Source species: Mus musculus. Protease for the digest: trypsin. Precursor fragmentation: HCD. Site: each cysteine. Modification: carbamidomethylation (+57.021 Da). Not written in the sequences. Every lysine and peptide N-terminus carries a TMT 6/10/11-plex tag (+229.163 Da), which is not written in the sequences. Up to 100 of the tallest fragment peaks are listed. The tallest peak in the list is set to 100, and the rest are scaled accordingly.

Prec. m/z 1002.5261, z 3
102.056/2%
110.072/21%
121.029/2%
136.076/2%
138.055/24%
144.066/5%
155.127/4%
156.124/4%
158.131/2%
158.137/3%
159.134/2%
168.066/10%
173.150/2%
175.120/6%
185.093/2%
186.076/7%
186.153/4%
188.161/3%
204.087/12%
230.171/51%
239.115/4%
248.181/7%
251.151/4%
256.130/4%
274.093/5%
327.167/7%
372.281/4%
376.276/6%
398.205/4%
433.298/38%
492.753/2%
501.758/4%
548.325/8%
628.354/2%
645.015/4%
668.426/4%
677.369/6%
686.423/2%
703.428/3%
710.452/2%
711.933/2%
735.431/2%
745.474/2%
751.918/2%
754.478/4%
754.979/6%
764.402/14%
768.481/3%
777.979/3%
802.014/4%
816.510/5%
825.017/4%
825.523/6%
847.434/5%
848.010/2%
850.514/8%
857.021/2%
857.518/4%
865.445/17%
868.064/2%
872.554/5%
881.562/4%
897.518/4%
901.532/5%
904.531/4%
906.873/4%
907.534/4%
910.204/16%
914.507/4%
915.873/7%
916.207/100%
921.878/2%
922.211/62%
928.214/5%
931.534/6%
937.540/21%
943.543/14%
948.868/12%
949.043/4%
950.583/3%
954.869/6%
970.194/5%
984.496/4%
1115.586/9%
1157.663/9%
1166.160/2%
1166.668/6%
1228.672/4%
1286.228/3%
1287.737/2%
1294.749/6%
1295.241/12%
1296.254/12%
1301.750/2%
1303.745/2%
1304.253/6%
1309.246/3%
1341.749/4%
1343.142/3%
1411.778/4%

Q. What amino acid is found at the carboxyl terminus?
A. Lysine [K].

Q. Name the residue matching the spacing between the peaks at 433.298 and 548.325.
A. The gap is 115.027, which matches aspartate (D), residue mass 115.027.

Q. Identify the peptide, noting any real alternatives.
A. M[+15.9949]IQRGT[+79.9663]QKS[+79.9663]IIIHTSEDGK (98%)

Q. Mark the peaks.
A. 102.056 (E immonium) | 110.072 (H immonium) | 230.171 (tag ion) | 376.276 (y1+) | 433.298 (y2+) | 492.753 (y7-H2O++) | 501.758 (y7++) | 548.325 (y3+) | 677.369 (y4+) | 710.452 (b4-CH4SO+) | 764.402 (y5+) | 847.434 (y6-H2O+) | 865.445 (y6+) | 914.507 (b6-H3PO4+) | 984.496 (y7-H2O+) | 1115.586 (y8+) | 1228.672 (y9+) | 1341.749 (y10+)

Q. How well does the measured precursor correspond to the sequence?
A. Theoretical m/z 1002.5215; mass error +4.6 ppm.